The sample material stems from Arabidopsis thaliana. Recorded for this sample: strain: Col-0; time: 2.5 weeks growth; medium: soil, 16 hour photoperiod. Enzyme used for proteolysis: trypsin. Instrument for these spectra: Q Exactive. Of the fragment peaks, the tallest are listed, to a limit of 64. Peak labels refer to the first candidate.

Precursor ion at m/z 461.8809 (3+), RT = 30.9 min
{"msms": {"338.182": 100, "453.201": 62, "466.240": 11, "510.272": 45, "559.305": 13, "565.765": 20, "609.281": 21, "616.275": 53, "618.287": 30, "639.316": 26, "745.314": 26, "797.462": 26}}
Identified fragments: y2 (338.182) | y4 (616.275) | y5 (745.314) | b4 (510.272) | b5 (639.316)
Proposed sequence: KAYFEEYDYR
Confidence in the match: confident
Backbone bonds with an ion: 4 of 9
Measured neutral mass: 1382.621 Da
Stretches of unproven order: K1-F4, Y7-D8, Y9-R10